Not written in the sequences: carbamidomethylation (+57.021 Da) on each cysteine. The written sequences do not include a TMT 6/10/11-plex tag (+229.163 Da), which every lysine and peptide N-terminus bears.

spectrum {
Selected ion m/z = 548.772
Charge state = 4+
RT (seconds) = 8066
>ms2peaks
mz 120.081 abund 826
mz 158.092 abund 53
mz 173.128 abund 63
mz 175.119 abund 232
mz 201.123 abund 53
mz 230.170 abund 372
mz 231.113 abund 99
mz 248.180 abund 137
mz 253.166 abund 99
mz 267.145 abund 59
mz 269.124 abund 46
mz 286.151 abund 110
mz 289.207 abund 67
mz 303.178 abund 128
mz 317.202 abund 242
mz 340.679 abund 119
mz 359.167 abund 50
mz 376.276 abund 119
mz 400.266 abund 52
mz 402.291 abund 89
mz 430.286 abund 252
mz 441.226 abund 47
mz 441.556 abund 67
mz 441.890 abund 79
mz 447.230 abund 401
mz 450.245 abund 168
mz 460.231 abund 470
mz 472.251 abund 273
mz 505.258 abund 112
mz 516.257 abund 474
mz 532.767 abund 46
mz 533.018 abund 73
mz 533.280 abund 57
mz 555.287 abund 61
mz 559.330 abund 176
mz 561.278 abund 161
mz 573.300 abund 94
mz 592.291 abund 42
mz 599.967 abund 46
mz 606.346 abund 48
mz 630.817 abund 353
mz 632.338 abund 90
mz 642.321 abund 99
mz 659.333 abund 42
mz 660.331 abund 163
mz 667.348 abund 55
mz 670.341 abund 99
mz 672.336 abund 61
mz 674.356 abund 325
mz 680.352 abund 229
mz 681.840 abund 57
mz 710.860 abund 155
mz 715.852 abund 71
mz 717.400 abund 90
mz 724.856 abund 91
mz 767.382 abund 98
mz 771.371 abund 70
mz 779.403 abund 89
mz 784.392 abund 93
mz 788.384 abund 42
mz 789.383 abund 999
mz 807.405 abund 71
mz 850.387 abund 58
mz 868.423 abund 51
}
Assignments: 120.081 F immonium, 158.092 y1-NH3, 175.119 y1, 230.170 tag ion, 286.151 y2-NH3, 289.207 a1, 303.178 y2, 317.202 b1, 359.167 internal-RSD, 402.291 a2, 430.286 b2, 450.245 y3, 472.251 internal-DIRS, 532.767 p-CH4SO++++, 533.018 p-CH4SO++++ iso1, 533.280 y4-CH4SO, 559.330 b3, 573.300 b8++, 630.817 b9++, 672.336 b10-H2O++, 674.356 b4, 680.352 y5-CH4SO, 715.852 b11-H2O++, 724.856 b11++, 767.382 y6-CH4SO, 771.371 b5-H2O, 789.383 b5
Match: SLEDDIRSDTSFM[Oxidation]FQR
Confidence: 90%
Next best: -
Modified residues: oxidation on M13 | Calculated monoisotopic mass: 2191.0418 Da | Intensity explained: 58% | Species: Homo sapiens | Residues the ladder does not order: I6-S8, T10-S11, F12-M13

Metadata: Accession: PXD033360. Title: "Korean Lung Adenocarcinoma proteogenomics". Sample organism: Homo sapiens. Recorded for this sample: material: lung tissue; clinical group: never-smoker lung adenocarcinoma without EGFR or ALK alteration; extract: tryptic peptides, high-pH reversed-phase fraction, global proteome; fraction: 3. Protein cleavage by trypsin. Precursors were fragmented using HCD; instrument: Q Exactive.